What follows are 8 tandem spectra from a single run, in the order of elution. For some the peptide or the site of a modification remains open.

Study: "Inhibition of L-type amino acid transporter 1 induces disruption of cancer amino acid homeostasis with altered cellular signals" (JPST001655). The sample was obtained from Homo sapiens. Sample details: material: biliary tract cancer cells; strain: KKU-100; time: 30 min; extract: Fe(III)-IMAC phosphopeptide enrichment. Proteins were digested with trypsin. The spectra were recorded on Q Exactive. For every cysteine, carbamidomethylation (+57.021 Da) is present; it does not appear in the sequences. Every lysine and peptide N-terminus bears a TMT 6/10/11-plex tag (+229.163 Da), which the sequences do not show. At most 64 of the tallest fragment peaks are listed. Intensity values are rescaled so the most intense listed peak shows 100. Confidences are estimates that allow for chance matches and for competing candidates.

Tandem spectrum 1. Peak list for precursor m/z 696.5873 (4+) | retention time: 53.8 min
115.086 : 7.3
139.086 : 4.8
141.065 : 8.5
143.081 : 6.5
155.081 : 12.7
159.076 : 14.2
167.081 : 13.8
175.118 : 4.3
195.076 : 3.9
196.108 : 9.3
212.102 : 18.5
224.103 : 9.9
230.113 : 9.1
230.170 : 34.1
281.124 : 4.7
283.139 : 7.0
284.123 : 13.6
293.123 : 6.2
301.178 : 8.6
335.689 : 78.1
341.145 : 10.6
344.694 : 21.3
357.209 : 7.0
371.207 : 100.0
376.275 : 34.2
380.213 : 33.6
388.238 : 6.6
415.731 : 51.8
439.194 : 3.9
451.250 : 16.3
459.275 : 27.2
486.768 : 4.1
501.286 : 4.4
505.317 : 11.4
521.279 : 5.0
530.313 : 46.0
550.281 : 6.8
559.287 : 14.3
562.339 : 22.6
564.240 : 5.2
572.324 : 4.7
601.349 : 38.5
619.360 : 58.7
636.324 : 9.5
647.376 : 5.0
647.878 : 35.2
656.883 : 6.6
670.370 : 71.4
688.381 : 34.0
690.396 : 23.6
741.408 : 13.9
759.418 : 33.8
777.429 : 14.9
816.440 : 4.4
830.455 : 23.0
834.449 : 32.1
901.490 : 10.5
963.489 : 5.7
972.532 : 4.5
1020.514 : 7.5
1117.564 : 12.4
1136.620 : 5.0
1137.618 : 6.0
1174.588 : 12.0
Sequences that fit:
  SAAAASAAAAS[Phospho]AASGSPGPGEGSAGGEK (prob. 75%)
  SAAAASAAAASAASGS[Phospho]PGPGEGSAGGEK (prob. 15%)
  SAAAASAAAASAAS[Phospho]GSPGPGEGSAGGEK (prob. 5%)
From protein: Transcription intermediary factor 1-beta (TRIM28, Q13263)
Neutral mass: 2782.320 Da
Assignments under the best match: internal AA-CO (115.086) | internal AS-H2O (141.065) | internal AA (143.081) | internal PG (155.081) | internal AS (159.076) | internal GPG (212.102) | internal AAS (230.113) | intact tag (230.170) | internal PGE (284.123) | y4-H2O^2 (301.178) | internal GPGE (341.145) | y1 (376.275) | y6-H2O^2 (380.213) | b2 (388.238) | b3 (459.275) | y2 (505.317) | b4 (530.313) | y10-H2O^2 (550.281) | y10^2 (559.287) | y3 (562.339) | b5 (601.349) | y4 (619.360) | y12^2 (636.324) | b6-H2O (670.370) | b6 (688.381) | y5 (690.396) | b7-H2O (741.408) | b7 (759.418) | y6 (777.429) | y7-H2O (816.440) | b8 (830.455) | y7 (834.449) | b9 (901.490) | y8 (963.489) | b10 (972.532) | y9 (1020.514) | y10 (1117.564) | y11 (1174.588)

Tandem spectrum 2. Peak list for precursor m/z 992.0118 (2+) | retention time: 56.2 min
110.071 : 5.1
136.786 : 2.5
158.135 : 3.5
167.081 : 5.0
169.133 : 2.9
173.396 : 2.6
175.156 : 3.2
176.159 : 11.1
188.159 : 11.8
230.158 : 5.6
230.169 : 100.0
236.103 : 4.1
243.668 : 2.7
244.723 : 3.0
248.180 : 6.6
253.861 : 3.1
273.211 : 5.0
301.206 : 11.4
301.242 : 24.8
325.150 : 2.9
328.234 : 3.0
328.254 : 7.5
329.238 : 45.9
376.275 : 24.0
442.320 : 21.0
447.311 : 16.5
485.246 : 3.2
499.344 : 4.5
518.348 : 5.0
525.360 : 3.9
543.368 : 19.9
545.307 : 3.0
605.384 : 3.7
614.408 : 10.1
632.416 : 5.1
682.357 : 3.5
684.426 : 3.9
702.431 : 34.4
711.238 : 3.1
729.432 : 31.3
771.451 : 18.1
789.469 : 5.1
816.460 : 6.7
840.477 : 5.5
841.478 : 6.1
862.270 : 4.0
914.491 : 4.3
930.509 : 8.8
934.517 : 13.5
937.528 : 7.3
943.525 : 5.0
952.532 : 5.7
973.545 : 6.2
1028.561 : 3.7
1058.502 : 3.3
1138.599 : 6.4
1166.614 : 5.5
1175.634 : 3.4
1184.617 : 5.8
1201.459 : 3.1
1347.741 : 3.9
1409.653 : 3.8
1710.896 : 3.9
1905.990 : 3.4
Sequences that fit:
  VLTAN[Deamidated]S[Phospho]NPSSPSAAK (prob. 90%)
Molecular formula: C76[13C]8H142N19[15N]2O31P
Matched intensity: 61%
Bonds covered: 12 of 14
From protein: MRG/MORF4L-binding protein (MRGBP, Q9NV56)
Neutral mass: 1982.009 Da
Order taken from the database: S6-N7, P8-S9
Assignments: intact tag (230.169) | a1 (301.242) | b1 (329.238) | y1 (376.275) | b2 (442.320) | y2 (447.311) | y3 (518.348) | b3-H2O (525.360) | b3 (543.368) | y4 (605.384) | b4 (614.408) | y5-H2O (684.426) | y5 (702.431) | b5 (729.432) | y6-H2O (771.451) | y6 (789.469) | y8 (973.545)

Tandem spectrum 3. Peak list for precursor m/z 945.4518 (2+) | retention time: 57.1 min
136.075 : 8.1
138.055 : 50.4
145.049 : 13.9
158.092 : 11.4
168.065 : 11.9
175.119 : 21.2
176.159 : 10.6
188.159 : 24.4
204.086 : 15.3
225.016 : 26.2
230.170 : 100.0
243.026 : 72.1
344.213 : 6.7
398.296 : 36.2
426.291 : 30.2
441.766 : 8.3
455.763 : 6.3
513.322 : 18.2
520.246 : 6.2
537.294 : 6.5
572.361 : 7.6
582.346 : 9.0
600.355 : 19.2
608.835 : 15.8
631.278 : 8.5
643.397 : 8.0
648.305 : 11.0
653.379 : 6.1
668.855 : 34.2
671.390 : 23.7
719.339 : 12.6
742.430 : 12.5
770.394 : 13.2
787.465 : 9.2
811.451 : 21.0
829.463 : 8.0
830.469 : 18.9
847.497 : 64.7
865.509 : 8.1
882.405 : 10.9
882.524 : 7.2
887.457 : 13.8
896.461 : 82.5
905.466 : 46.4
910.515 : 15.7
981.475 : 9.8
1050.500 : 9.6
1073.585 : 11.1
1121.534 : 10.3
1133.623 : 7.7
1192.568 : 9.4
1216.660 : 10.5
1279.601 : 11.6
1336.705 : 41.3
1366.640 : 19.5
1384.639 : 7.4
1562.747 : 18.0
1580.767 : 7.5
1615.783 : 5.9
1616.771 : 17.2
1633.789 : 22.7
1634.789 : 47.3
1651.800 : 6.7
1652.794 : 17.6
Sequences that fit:
  PVSSAAS[Phospho]VYAGAGGSGSR (prob. 99%)
Molecular formula: C73[13C]4H126N22[15N]O30P
Matched intensity: 44%
Bonds covered: 11 of 17
From protein: Keratin, type I cytoskeletal 18 (KRT18, P05783)
Neutral mass: 1888.889 Da
Order taken from the database: P1-V2, G11-A12, G13-S17
Assignments: immonium Y (136.075) | y1-NH3 (158.092) | y1 (175.119) | intact tag (230.170) | a2 (398.296) | b2 (426.291) | b3 (513.322) | y6 (520.246) | a4 (572.361) | b4-H2O (582.346) | b4 (600.355) | y8-NH3 (631.278) | a5 (643.397) | y8 (648.305) | b5-H2O (653.379) | b5 (671.390) | y9 (719.339) | b6 (742.430) | b7-H3PO4 (811.451) | y10 (882.405) | precursor-H3PO4^2 (896.461) | b8-H3PO4 (910.515) | y11 (981.475) | y12-H3PO4 (1050.500) | b9-H3PO4 (1073.585) | y13-H3PO4 (1121.534) | y14-H3PO4 (1192.568) | y15-H3PO4 (1279.601) | y16-H3PO4 (1366.640)

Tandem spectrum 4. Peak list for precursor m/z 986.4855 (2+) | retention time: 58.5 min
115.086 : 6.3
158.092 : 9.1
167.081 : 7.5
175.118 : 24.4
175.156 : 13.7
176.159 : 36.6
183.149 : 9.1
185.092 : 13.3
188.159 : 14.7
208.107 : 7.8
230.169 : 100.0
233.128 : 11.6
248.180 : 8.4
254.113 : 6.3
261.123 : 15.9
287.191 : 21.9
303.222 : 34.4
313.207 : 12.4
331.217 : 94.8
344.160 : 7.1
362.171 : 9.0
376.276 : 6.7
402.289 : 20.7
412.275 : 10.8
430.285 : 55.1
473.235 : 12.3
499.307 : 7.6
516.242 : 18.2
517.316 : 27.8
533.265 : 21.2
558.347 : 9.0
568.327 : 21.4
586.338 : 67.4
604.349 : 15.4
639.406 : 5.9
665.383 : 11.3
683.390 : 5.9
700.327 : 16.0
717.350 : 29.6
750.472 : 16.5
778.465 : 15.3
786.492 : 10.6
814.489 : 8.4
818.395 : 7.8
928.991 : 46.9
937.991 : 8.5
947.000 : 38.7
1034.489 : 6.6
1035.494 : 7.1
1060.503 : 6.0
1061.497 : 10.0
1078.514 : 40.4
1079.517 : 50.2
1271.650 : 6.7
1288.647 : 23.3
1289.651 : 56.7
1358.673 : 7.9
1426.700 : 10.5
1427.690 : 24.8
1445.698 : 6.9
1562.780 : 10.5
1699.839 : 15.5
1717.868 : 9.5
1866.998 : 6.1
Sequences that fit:
  TVSS[Phospho]PIPYTPSPSSSR (prob. 98%)
Molecular formula: C80[13C]4H136N20[15N]O31P
Matched intensity: 58%
Bonds covered: 9 of 15
From protein: Coiled-coil domain-containing protein 6 (CCDC6, Q16204)
Neutral mass: 1970.956 Da
Order taken from the database: P5-I6, P7-Y8, P10-S11, P12-S15
Assignments: y1-NH3 (158.092) | internal PS-H2O (167.081) | y1 (175.118) | internal PS (185.092) | intact tag (230.169) | internal PY-CO (233.128) | internal PY (261.123) | a1 (303.222) | b1 (331.217) | internal PYT-H2O (344.160) | internal PYT (362.171) | a2 (402.289) | b2-H2O (412.275) | b2 (430.285) | b3-H2O (499.307) | y5-NH3 (516.242) | b3 (517.316) | y5 (533.265) | b4-H3PO4 (586.338) | b5-H3PO4 (683.390) | y7-NH3 (700.327) | y7 (717.350) | y8 (818.395) | y10-H2O (1060.503) | y10 (1078.514) | y10 13C (1079.517) | y12 (1288.647)

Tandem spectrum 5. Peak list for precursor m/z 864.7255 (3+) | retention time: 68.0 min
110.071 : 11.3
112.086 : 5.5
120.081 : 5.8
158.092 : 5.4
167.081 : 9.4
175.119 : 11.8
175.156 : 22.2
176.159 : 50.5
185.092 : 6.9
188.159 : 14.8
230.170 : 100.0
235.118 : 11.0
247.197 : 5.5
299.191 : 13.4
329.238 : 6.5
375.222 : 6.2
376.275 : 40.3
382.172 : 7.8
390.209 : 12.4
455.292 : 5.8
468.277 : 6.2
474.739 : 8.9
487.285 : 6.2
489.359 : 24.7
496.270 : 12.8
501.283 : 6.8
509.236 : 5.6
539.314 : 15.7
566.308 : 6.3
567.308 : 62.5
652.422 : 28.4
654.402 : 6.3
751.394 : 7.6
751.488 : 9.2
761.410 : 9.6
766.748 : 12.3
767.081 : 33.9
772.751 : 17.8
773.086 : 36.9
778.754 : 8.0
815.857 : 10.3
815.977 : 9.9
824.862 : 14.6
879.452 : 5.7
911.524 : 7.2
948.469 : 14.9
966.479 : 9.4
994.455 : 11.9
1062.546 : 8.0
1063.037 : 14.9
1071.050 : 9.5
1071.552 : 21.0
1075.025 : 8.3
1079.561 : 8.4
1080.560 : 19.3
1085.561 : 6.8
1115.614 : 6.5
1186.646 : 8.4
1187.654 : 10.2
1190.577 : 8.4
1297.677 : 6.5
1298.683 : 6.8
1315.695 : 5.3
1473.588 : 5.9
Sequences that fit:
  S[Phospho]RS[Phospho]RS[Phospho]PHEAGFCVYLK (prob. 95%)
Molecular formula: C98[13C]8H171N28[15N]2O37P3S
Matched intensity: 31%
Bonds covered: 8 of 15
From protein: RNA-binding protein 12 (RBM12, Q9NTZ6)
Neutral mass: 2591.155 Da
Order taken from the database: S1-H7, G10-F11
Assignments: immonium H (110.071) | immonium R-NH3 (112.086) | immonium F (120.081) | intact tag (230.170) | y1 (376.275) | b2-H3PO4 (455.292) | y2 (489.359) | y3 (652.422) | y4 (751.488) | y5 (911.524) | y7 (1115.614) | y8 (1186.646) | y8 13C (1187.654) | y9-H2O (1297.677) | y9-H2O 13C (1298.683) | y9 (1315.695)

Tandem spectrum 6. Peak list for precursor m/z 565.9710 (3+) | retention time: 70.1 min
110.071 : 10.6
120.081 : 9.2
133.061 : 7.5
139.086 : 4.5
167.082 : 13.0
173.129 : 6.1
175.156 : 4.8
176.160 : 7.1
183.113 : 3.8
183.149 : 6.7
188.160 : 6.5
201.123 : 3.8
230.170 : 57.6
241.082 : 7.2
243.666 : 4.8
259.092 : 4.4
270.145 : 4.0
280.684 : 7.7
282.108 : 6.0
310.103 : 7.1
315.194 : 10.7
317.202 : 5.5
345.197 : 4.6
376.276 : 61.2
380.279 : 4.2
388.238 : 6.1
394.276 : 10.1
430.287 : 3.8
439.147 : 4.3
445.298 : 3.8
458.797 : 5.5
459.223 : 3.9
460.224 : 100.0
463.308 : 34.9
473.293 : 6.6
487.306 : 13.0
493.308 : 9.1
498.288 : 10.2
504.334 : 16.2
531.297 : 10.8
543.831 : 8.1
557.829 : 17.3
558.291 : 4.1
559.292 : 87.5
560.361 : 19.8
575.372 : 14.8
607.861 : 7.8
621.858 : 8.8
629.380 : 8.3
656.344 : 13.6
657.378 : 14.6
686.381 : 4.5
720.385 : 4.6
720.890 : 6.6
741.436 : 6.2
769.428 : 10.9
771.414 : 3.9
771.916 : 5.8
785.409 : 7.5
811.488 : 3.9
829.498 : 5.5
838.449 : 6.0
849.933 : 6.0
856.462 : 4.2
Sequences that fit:
  DDVPLSLS[Phospho]PSK (prob. 99%)
Molecular formula: C66[13C]8H125N14[15N]2O26P
Matched intensity: 60%
Bonds covered: 9 of 10
From protein: Leucine-rich repeat and WD repeat-containing protein 1 (LRWD1, Q9UFC0)
Neutral mass: 1694.891 Da
Order taken from the database: L7-S8
Assignments: internal LS-CO (173.129) | internal LS-H2O (183.113) | internal LS (201.123) | intact tag (230.170) | y3^2 (280.684) | y4-H3PO4^2 (315.194) | a1 (317.202) | b1 (345.197) | y1 (376.276) | y2-H2O (445.298) | b2 (460.224) | y2 (463.308) | a3 (531.297) | b3 (559.292) | y3 (560.361) | y4-H3PO4 (629.380) | b4 (656.344) | a5 (741.436) | b5 (769.428) | y6-H3PO4 (829.498) | b6-H2O (838.449) | b6 (856.462)

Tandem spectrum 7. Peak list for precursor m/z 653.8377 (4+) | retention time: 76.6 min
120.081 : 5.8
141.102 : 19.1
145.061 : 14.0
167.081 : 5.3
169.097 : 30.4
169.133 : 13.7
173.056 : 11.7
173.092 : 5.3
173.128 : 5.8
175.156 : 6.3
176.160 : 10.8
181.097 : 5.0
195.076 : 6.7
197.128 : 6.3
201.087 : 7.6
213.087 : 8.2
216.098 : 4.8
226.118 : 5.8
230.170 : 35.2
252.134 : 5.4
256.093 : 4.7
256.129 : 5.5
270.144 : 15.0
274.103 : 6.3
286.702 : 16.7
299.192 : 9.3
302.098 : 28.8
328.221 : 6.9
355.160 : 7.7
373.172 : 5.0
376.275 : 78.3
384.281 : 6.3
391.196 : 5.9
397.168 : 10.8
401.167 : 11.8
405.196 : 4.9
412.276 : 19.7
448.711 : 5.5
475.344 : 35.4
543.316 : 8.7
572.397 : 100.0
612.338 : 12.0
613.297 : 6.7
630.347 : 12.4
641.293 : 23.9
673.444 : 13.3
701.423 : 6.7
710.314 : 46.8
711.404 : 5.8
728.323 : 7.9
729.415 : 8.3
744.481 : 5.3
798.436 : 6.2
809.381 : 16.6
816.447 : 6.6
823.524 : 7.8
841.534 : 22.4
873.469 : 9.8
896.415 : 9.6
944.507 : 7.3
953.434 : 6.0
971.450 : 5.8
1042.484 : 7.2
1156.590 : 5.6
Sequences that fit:
  S[Phospho]LMSVSGAETVN[Deamidated]GEVPATPVK (prob. 85%)
  S[Phospho]LMSVSGAETVNGEVPATPVK at M+1 (prob. 5%)
Molecular formula: C104[13C]8H189N24[15N]2O40PS
Matched intensity: 82%
Bonds covered: 11 of 20
From protein: RELT-like protein 1 (RELL1, Q8IUW5)
Neutral mass: 2611.322 Da
Order taken from the database: L2-M3, V5-G7, E9-V15
Assignments under the best match: internal PA-CO (141.102) | internal SG (145.061) | internal PA (169.097) | internal VP-CO (169.133) | internal N[Deamidated]G (173.056) | internal AT (173.092) | internal VP (197.128) | internal AE (201.087) | internal SGA (216.098) | intact tag (230.170) | internal PAT-H2O (252.134) | internal PAT (270.144) | y3^2 (286.702) | internal N[Deamidated]GE (302.098) | y4-H2O^2 (328.221) | internal TVN[Deamidated]G (373.172) | y1 (376.275) | b1 (397.168) | internal VN[Deamidated]GE (401.167) | b2-H3PO4 (412.276) | y2 (475.344) | b3-H3PO4 (543.316) | y3 (572.397) | a3 (613.297) | b4-H3PO4 (630.347) | b3 (641.293) | y4 (673.444) | b4-H2O (710.314) | b4 (728.323) | b5-H3PO4 (729.415) | y5 (744.481) | b5-H2O (809.381) | b6-H3PO4 (816.447) | y6-H2O (823.524) | y6 (841.534) | b7-H3PO4 (873.469) | b6-H2O (896.415) | b8-H3PO4 (944.507) | b7-H2O (953.434) | b7 (971.450) | b8 (1042.484)

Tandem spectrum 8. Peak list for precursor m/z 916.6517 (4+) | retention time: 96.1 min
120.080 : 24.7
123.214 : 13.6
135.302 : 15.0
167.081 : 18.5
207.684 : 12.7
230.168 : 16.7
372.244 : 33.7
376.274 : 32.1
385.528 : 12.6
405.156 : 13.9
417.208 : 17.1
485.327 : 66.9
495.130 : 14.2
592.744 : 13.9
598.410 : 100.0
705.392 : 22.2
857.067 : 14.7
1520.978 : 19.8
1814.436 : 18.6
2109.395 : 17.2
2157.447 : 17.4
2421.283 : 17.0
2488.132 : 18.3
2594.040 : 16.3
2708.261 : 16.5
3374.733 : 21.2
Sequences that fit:
  AALIPGGLS[Phospho]DGQFYS[Phospho]PPES[Phospho]EAGSEEAEEK (prob. 15%)
  AALIPGGLS[Phospho]DGQFYS[Phospho]PPESEAGS[Phospho]EEAEEK (prob. 15%)
  AALIPGGLSDGQFYS[Phospho]PPES[Phospho]EAGS[Phospho]EEAEEK (prob. 5%)
  AALIPGGLS[Phospho]DGQFY[Phospho]S[Phospho]PPESEAGSEEAEEK (prob. 5%)
  something unlisted (prob. 60%)
Neutral mass: 3662.578 Da
Assignments under the best match: immonium F (120.080) | intact tag (230.168) | b2 (372.244) | y1 (376.274) | b3 (485.327) | b4 (598.410) | y4 (705.392)